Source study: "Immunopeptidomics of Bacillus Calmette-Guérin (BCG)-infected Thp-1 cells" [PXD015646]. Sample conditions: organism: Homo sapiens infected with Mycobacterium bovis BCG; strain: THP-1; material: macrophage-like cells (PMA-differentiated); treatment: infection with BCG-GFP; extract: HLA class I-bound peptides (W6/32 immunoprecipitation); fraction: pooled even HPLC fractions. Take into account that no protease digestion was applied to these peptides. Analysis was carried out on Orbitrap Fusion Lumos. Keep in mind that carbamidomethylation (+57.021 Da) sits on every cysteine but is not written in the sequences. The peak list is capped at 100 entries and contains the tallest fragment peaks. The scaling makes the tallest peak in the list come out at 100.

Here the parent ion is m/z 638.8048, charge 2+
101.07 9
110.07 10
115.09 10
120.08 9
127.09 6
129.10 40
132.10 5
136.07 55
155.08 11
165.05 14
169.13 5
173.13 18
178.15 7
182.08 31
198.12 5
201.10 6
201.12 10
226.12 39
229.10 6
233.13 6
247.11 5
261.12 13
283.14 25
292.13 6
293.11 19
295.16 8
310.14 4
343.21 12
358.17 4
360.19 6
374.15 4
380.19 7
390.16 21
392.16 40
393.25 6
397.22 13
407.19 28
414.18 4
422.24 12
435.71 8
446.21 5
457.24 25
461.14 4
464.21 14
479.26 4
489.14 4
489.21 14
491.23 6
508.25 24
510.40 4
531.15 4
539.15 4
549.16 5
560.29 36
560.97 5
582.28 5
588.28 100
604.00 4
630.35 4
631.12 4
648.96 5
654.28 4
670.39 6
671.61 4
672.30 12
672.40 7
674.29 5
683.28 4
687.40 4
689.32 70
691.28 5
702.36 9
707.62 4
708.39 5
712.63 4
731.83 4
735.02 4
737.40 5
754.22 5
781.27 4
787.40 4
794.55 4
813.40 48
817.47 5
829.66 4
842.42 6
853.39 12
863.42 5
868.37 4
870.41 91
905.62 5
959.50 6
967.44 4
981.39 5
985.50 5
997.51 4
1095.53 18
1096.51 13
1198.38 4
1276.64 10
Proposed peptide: MPYPVPQGPQY
ID confidence: 99%
Modifications: none; Chemical formula: C60H85N13O16S; Error: -0.6 ppm; Matched intensity: 67%; Cleavages seen: 8 of 10; Protein match: Eukaryotic translation initiation factor 4 gamma 3 (EIF4G3, O43432); Protein positions: 56-66; Stretches of unproven order: M1-P2, P6-Q7
Assignments: 588.28 -> b5 | 870.41 -> b8 | 689.32 -> y6 | 136.07 -> immonium Y | 813.40 -> b7 | 392.16 -> b3 | 226.12 -> int(PQ) | 560.29 -> a5 | 182.08 -> y1 | 407.19 -> y3 | 283.14 -> int(PQG) | 457.24 -> int(PYPV) | 508.25 -> int(PQGPQ) | 390.16 -> y3-NH3 | 293.11 -> y2-NH3 | 1095.53 -> b10 | 464.21 -> y4 | 489.21 -> b4 | 261.12 -> int(PY) | 853.39 -> b8-NH3 | 422.24 -> int(PVPQ) | 672.30 -> y6-NH3 | 155.08 -> int(GP) | 101.07 -> immonium Q | 380.19 -> int(PQGP) | 292.13 -> y2-H2O | 360.19 -> int(YPV) | 201.10 -> a2 | 229.10 -> b2 | 127.09 -> int(GP-CO) | 842.42 -> a8 | 233.13 -> int(PY-CO) | 198.12 -> int(PQ-CO) | 358.17 -> int(PYP) | 310.14 -> y2 | 479.26 -> int(PVPQG) | 374.15 -> b3-H2O